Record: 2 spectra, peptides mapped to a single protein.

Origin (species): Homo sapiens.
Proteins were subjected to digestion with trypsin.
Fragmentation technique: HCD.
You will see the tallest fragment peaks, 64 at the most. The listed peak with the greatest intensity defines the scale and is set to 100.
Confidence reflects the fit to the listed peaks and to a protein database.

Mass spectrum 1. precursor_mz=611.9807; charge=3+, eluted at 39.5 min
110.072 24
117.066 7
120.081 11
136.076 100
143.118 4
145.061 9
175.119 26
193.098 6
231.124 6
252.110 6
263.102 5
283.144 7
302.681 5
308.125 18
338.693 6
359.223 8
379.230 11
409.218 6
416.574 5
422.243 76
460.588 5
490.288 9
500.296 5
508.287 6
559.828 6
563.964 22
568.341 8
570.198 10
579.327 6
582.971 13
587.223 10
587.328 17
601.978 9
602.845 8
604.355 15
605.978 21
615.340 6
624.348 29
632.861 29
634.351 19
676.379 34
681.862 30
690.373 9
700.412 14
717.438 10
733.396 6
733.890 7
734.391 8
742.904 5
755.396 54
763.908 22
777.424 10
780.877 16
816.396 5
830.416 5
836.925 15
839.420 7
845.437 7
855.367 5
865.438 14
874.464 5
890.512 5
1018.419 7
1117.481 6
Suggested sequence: SGYFDERYVLSSRVR (99%)
Identified fragments: 117.07: a2, 120.08: immonium F, 136.08: immonium Y, 145.06: b2, 175.12: y1, 263.10: internal FD, 302.68: y5^2+, 308.13: b3, 359.22: y6^2+, 490.29: y8^2+, 500.30: y4-NH3, 559.83: y9-NH3^2+, 563.96: y13^3+, 568.34: y9^2+, 582.97: y14^3+, 587.33: y5-NH3, 604.36: y5, 605.98: prec-H2O^3+, 624.35: y10-NH3^2+, 632.86: y10^2+, 681.86: y11-NH3^2+, 690.37: y11^2+, 700.41: y6-NH3, 717.44: y6, 755.40: y12-NH3^2+, 763.91: y12^2+, 780.88: b13^2+, 830.42: b14^2+, 836.93: y13-NH3^2+, 845.44: y13^2+, 855.37: b7, 865.44: y14-NH3^2+, 1018.42: b8

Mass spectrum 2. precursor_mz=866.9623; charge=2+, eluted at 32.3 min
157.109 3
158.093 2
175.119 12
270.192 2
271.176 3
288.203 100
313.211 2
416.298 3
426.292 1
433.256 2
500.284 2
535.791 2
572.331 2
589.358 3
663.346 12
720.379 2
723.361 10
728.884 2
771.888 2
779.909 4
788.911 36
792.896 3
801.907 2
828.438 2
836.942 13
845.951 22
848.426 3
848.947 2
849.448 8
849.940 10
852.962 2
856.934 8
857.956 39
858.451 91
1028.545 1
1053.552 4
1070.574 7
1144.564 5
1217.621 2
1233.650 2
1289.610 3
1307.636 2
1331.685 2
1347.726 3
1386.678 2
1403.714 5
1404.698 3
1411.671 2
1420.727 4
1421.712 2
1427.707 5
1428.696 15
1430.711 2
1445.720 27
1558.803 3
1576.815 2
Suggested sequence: RRLYPPSAEYPDLR (99%)
Identified fragments: 157.11: y1-H2O, 158.09: y1-NH3, 175.12: y1, 270.19: y2-H2O, 271.18: y2-NH3, 288.20: y2, 313.21: b2, 426.29: b3, 433.26: internal RLY, 500.28: y4, 535.79: b9^2+, 572.33: b4-NH3, 589.36: b4, 663.35: y5, 723.36: b12^2+, 779.91: b13^2+, 788.91: y13^2+, 857.96: prec-H2O^2+, 858.45: prec-NH3^2+, 1053.55: b9-NH3, 1070.57: b9, 1144.56: y10, 1233.65: b10, 1289.61: y11-H2O, 1307.64: y11, 1427.71: b12-H2O, 1428.70: b12-NH3, 1445.72: b12, 1558.80: b13, 1576.82: y13

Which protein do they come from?
Creatine kinase U-type, mitochondrial (CKMT1A, P12532).

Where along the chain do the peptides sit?
RRLYPPSAEYPDLR (44-57), SGYFDERYVLSSRVR (151-165).

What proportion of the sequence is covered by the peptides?
Sequence coverage is 7% (29 of 417 residues).